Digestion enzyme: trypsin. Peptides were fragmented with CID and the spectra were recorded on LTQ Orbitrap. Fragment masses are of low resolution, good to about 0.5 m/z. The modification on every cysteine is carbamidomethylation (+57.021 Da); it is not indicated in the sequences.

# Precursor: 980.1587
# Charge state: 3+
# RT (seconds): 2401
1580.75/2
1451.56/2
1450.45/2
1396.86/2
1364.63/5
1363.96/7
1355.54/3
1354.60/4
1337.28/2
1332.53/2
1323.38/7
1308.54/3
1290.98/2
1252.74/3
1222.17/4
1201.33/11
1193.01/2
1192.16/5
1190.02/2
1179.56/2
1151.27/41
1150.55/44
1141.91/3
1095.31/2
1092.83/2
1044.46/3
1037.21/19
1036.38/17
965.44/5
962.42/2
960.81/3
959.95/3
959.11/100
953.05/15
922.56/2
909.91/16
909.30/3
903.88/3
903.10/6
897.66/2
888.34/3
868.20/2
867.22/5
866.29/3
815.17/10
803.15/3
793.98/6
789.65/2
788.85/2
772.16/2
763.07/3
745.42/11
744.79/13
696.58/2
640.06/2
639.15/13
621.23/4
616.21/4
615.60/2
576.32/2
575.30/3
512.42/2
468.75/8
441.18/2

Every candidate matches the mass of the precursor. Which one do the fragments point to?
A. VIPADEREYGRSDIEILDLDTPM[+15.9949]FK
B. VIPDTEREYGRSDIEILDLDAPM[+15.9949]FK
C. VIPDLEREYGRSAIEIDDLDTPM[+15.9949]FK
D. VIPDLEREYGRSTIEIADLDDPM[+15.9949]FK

A, that is, VIPADEREYGRSDIEILDLDTPM[+15.9949]FK. Per candidate, the matched b and y ions number 17 for A, 5 for B, 10 for C and 6 for D.

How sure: 99%
Matched peaks:
ion	m/z
b20++	1150.55
b18++	1036.38
y23+++	909.91
b13++	744.79
y5	639.15
b21++	1201.33
y20+++	815.17
b23++	1323.38
y23++	1363.96
y8-NH3	965.44
y5-H2O	621.23
y20++	1222.17
b24++	1396.86
y3	441.18
y5 isotope	640.06